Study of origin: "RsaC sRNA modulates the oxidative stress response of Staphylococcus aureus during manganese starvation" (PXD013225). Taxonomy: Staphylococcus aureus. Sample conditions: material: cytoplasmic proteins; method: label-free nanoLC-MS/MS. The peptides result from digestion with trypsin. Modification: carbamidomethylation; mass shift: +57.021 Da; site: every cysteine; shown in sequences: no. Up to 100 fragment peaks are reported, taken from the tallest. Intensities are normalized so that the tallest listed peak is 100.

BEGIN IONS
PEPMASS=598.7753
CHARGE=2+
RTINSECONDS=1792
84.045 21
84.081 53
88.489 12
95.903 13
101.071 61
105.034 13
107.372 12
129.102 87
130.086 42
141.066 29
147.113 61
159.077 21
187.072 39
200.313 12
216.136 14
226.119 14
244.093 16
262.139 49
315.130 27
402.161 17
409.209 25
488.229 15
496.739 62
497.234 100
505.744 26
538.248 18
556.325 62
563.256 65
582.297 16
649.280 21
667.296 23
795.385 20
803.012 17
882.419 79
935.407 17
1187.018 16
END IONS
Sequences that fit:
1) ADQSKEEFDK 99%
Modifications: none; Formula: C50H77N13O21; Monoisotopic mass: 1195.5357 Da; Mass error: +0.3 ppm; Matched intensity: 81%; Backbone bonds with an ion: 9 of 9; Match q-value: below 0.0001; From protein: Fructose-bisphosphate aldolase class 1 (fda, P67472); Protein positions: 270-279; Taxon: Staphylococcus aureus; Measured neutral mass: 1195.536 Da; Order not shown by the fragments: none
Peak labels:
- 84.045: imm. E-H2O
- 84.081: imm. K-NH3
- 101.071: imm. Q
- 129.102: y1-H2O
- 130.086: y1-NH3
- 147.113: y1
- 159.077: a2
- 187.072: b2
- 216.136: internal SK
- 244.093: internal DQ
- 262.139: y2
- 315.130: b3
- 402.161: b4
- 409.209: y3
- 496.739: y8-H2O²⁺
- 497.234: y8-NH3²⁺
- 505.744: y8²⁺
- 538.248: y4
- 563.256: y9²⁺
- 649.280: y5-H2O
- 667.296: y5
- 795.385: y6
- 882.419: y7
- 935.407: b8